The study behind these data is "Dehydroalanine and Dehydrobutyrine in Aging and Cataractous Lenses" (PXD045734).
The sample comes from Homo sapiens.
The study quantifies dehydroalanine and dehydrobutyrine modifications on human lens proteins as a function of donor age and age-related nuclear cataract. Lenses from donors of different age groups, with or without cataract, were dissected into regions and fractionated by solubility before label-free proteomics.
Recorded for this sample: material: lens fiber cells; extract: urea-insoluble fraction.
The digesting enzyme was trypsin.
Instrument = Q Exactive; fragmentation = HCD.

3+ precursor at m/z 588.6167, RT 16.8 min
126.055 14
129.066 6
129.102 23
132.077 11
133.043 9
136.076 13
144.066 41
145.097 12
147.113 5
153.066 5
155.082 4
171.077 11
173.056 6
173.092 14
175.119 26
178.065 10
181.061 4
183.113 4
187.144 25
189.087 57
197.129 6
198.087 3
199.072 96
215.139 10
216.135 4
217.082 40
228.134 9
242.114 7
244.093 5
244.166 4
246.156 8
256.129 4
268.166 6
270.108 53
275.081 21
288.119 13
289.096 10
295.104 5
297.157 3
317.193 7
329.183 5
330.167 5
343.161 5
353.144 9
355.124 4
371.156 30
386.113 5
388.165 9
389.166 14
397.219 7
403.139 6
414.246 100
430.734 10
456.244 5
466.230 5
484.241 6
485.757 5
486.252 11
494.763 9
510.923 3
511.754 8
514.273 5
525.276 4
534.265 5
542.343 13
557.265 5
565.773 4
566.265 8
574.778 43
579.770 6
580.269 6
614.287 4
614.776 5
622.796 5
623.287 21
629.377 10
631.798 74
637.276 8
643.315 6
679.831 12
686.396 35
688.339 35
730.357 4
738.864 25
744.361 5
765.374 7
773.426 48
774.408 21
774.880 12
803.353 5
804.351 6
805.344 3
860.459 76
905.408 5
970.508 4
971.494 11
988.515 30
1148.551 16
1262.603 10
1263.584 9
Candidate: DTATLNC[+57.0215]QSSGSKPAAR, 99%
Bonds covered: 15 of 16
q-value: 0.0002
Species: Homo sapiens
Precursor neutral mass: 1762.828 Da
Order not shown by the fragments: D1-T2
Marked peaks: y1+ = 175.12, y2+ = 246.16, y3+ = 317.19, y4+ = 414.25, y5+ = 542.34, y6+ = 629.38, y7+ = 686.40, y8+ = 773.43, y9+ = 860.46, y9++ = 430.73, y10+ = 988.52, y10++ = 494.76, y11+ = 1148.55, y11++ = 574.78, y12+ = 1262.60, y12++ = 631.80, y13++ = 688.34, y14++ = 738.86, b2+ = 217.08, b3+ = 288.12, b4+ = 389.17, y4-NH3+ = 397.22, y10-H2O+ = 970.51, y10-NH3+ = 971.49, y10-H2O++ = 485.76, y10-NH3++ = 486.25, y11-H2O++ = 565.77, y11-NH3++ = 566.27, y12-H2O++ = 622.80, y12-NH3++ = 623.29, y13-NH3++ = 679.83, y14-NH3++ = 730.36, y15-H2O++ = 765.37, b2-H2O+ = 199.07, b3-H2O+ = 270.11, b4-H2O+ = 371.16, b5-H2O+ = 484.24, a2+ = 189.09, int TA-CO = 145.10, int TA-H2O = 155.08, int TA = 173.09, int TL-CO = 187.14, int TL-H2O = 197.13, int TL = 215.14, int SK = 216.14, int LN = 228.13, int NC[+57.0215] = 275.08, int C[+57.0215]Q = 289.10, int TLN = 329.18, int LNC[+57.0215] = 388.17, int NC[+57.0215]Q = 403.14, immonium C(cam) = 133.04